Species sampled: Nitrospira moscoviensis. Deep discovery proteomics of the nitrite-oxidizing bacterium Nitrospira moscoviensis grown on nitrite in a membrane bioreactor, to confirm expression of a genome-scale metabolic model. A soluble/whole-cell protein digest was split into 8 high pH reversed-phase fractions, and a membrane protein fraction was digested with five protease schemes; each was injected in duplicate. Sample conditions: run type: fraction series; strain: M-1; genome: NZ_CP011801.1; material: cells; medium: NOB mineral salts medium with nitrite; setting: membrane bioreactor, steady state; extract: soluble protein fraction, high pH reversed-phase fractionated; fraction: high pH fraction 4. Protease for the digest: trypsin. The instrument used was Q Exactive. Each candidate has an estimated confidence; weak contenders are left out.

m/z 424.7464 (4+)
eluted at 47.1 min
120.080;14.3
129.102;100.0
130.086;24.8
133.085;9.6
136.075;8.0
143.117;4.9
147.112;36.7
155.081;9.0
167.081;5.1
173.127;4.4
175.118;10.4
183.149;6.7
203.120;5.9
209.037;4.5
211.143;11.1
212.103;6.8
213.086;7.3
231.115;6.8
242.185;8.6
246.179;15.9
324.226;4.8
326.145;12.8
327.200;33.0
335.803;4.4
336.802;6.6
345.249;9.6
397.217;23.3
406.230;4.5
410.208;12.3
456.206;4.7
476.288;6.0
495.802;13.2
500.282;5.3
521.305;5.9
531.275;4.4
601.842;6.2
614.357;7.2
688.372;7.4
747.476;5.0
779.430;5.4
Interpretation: EAIKPLLKDPDMVVK (strong)
Calculated mass: 1694.9641 Da | Matched intensity: 51% | Bond coverage: 5 of 14 | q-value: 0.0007 | Observed mass: 1694.956 Da
Annotation:
120.080;14.3 "?"
129.102;100.0 "y1-H2O"
130.086;24.8 "y1-NH3"
133.085;9.6 "?"
136.075;8.0 "?"
143.117;4.9 "?"
147.112;36.7 "y1"
155.081;9.0 "?"
167.081;5.1 "?"
173.127;4.4 "y3²⁺"
175.118;10.4 "?"
183.149;6.7 "?"
203.120;5.9 "?"
209.037;4.5 "?"
211.143;11.1 "?"
212.103;6.8 "?"
213.086;7.3 "?"
231.115;6.8 "?"
242.185;8.6 "?"
246.179;15.9 "y2"
324.226;4.8 "PLL internal"
326.145;12.8 "?"
327.200;33.0 "?"
335.803;4.4 "?"
336.802;6.6 "?"
345.249;9.6 "y3"
397.217;23.3 "?"
406.230;4.5 "?"
410.208;12.3 "?"
456.206;4.7 "KDPD internal"
476.288;6.0 "y4"
495.802;13.2 "b9-H2O²⁺"
500.282;5.3 "?"
521.305;5.9 "b5-H2O"
531.275;4.4 "?"
601.842;6.2 "b11-H2O²⁺"
614.357;7.2 "?"
688.372;7.4 "y6"
747.476;5.0 "b7-H2O"
779.430;5.4 "?"